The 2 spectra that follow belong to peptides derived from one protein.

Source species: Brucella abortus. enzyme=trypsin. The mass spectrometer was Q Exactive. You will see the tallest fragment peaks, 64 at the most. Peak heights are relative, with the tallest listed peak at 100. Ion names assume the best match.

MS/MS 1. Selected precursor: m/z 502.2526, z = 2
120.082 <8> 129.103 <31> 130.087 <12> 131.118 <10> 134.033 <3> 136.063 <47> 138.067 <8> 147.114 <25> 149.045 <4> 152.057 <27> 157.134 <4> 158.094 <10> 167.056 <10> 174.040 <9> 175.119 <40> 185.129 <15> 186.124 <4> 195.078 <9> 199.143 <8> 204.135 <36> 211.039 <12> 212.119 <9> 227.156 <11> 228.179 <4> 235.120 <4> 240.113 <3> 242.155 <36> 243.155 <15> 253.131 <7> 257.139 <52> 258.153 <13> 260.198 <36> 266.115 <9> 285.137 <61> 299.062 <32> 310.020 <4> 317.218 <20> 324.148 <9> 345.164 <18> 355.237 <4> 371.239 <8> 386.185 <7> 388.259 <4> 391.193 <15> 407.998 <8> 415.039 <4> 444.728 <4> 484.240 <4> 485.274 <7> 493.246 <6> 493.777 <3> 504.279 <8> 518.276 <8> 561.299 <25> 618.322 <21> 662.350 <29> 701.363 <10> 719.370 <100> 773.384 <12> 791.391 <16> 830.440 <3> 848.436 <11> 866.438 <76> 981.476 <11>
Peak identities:
- 175.119: y1
- 561.299: y5
- 618.322: y6
- 719.370: y7
- 866.438: y8
- 285.137: b2
- 386.185: b3
- 158.094: y1-NH3
- 701.363: y7-H2O
- 257.139: a2
- 493.246: parent-H2O^2+
- 120.082: imm. F
Top candidate: HFTGSEIGR (0.99)

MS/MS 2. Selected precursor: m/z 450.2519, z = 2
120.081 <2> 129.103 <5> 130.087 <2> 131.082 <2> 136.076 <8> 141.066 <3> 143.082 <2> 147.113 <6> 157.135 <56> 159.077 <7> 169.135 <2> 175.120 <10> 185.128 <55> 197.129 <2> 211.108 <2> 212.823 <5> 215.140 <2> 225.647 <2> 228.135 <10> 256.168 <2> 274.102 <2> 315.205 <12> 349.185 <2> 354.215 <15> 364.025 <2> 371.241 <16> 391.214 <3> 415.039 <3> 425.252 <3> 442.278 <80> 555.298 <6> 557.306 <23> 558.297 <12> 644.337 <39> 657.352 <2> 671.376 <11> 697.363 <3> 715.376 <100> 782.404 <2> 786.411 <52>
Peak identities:
- 175.120: y1
- 371.241: y3
- 442.278: y4
- 557.306: y5
- 644.337: y6
- 715.376: y7
- 786.411: y8
- 185.128: b2
- 256.168: b3
- 354.215: y3-NH3
- 425.252: y4-NH3
- 697.363: y7-H2O
- 349.185: y7-H2O^2+
- 157.135: a2
- 131.082: int. AS-CO
- 141.066: int. AS-H2O
- 143.082: int. AA
- 159.077: int. AS
- 169.135: int. PV-CO
- 197.129: int. PV
- 274.102: int. ASD
Top candidate: LAASDAPVR (0.99)

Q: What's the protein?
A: Uncharacterized protein (BruAb1_0710, Q57E49).

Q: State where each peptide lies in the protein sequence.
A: HFTGSEIGR (25-33), LAASDAPVR (51-59).

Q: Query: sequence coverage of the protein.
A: A total of 18 of 187 residues (10%).